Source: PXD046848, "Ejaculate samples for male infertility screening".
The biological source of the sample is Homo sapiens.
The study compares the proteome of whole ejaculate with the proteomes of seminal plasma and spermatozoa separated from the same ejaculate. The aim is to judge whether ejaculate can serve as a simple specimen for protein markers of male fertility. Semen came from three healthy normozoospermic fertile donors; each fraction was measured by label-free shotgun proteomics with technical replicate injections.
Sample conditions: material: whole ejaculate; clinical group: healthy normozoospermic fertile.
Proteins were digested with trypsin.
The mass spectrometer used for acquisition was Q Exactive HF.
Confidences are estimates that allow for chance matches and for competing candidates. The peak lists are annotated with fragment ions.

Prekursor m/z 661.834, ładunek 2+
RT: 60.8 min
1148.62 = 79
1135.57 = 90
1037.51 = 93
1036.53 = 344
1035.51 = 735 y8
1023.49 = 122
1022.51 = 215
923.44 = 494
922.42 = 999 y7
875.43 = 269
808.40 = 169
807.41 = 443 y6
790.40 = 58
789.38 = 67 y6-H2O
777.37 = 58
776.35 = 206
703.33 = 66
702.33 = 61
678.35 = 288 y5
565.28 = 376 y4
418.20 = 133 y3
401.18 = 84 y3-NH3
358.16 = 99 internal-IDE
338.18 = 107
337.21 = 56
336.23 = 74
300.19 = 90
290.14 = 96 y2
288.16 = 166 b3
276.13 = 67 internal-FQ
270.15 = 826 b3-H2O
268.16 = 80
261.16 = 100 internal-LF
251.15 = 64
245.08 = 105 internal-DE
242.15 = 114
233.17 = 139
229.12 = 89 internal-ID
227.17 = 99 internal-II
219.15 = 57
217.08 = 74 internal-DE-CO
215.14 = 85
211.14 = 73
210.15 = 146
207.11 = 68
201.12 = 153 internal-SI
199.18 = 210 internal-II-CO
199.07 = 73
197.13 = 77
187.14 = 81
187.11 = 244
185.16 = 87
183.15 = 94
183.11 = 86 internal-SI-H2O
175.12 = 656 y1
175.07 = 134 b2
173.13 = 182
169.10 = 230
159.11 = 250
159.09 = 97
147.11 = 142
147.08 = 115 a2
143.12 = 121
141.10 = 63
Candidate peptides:
  SSIIDELFQDR 99%
Modified residues: none
Molecular formula: C57H91N15O21
Theoretical neutral mass: 1321.6514 Da
Matched intensity: 54%
Backbone bonds with an ion: 9 of 10
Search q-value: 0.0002
Peptide ends: one end was not made by the enzyme
Order not fixed by the main ion series: none